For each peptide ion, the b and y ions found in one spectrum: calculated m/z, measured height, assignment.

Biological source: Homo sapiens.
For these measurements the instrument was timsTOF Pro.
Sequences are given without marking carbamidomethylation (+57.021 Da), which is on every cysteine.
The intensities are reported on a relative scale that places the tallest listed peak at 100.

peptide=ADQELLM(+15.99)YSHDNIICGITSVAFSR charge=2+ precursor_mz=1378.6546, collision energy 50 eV
444.173|88 b4, 480.257|40 y4,
557.257|70 b5, 1067.471|60 b9,
1210.625|100 y11

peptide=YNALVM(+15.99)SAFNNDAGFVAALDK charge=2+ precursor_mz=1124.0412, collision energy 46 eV
262.140|30 y2, 278.114|28 b2,
349.151|43 b3, 375.224|27 y3,
446.261|66 y4, 462.235|50 b4,
517.298|100 y5, 561.303|63 b5,
616.366|24 y6, 708.339|41 b6,
763.435|26 y7, 795.371|24 b7,
820.456|51 y8, 866.408|25 b8,
891.493|40 y9, 1006.520|18 y10,
1013.476|6 b9, 1120.563|29 y11,
1127.519|13 b10, 1234.606|25 y12,
1241.562|20 b11, 1356.589|12 b12,
1381.675|23 y13, 1427.626|5 b13,
1452.712|6 y14, 1539.744|11 y15,
1686.779|13 y16

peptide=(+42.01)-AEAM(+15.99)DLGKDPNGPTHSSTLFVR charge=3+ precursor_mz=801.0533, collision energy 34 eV
243.098|22 b2, 314.135|19 b3,
421.256|10 y3, 461.170|16 b4,
473.759|16 y8++, 524.283|19 y9++,
534.340|10 y4, 543.742|13 b10++,
572.809|26 y10++, 576.197|18 b5,
601.320|25 y11++, 635.388|2 y5,
658.341|15 y12++, 689.281|6 b6,
706.868|100 y13++, 722.420|20 y6,
746.303|19 b7, 764.381|13 y14++,
796.854|22 b15++, 809.452|12 y7,
828.429|16 y15++, 856.939|19 y16++,
913.481|11 y17++, 946.510|6 y8,
970.995|11 y18++, 989.424|2 b9,
1044.513|7 y19++, 1047.558|10 y9,
1064.486|9 b20++, 1080.031|7 y20++,
1114.020|16 b21++, 1144.611|6 y10,
1200.520|3 b11, 1201.632|4 y11,
1412.728|13 y13

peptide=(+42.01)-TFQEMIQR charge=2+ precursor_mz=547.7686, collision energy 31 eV
303.178|18 y2, 416.262|27 y3,
547.302|24 y4, 548.235|11 b4,
676.345|3 y5, 679.276|100 b5,
792.360|19 b6, 804.403|18 y6,
920.418|13 b7

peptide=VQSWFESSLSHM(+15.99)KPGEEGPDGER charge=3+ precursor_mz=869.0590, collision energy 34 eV
361.183|69 y3, 521.725|76 y10++,
630.284|48 y6, 648.314|42 b5,
759.327|58 y7, 864.389|42 b7,
871.394|76 y16++, 888.369|22 y8,
914.910|100 y17++, 979.431|29 y18++,
1042.444|51 y10, 1052.966|23 y19++,
1189.521|85 y21++

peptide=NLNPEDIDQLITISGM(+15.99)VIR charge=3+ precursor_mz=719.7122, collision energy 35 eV
228.134|29 b2, 288.203|44 y2,
296.168|46 y5++, 342.177|89 b3,
387.271|24 y3, 396.226|30 y7++,
503.292|28 y9++, 534.307|31 y4,
591.328|43 y5, 678.360|54 y6,
683.299|11 b6, 791.444|14 y7,
796.384|69 b7, 892.492|100 y8,
908.480|23 y16++, 911.411|15 b8,
1005.576|54 y9, 1039.469|37 b9,
1118.660|11 y10, 1152.553|41 b10,
1246.719|18 y11, 1265.637|15 b11,
1361.746|26 y12

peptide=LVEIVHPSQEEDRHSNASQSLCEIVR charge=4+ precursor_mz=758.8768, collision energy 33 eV
213.160|67 b2, 274.187|73 y2,
338.676|57 y5++, 342.202|55 b3,
346.211|98 b6++, 387.271|54 y3,
395.218|61 y6++, 455.286|50 b4,
502.763|39 y8++, 516.314|89 y4,
554.355|24 b5, 566.803|60 b10++,
581.798|45 y10++, 676.345|100 y5,
682.335|51 y12++, 691.414|58 b6,
766.889|8 b13++, 789.429|17 y6,
876.461|39 y7, 935.956|45 b16++,
971.474|55 b17++, 1004.519|21 y8,
1014.990|54 b18++, 1015.471|57 y17++,
1079.020|47 b19++, 1079.501|28 y18++,
1122.536|27 b20++, 1123.017|38 y19++,
1132.600|42 b10, 1171.543|39 y20++,
1179.078|44 b21++, 1240.073|17 y21++,
1261.642|19 b11, 1276.631|34 y11,
1289.607|50 y22++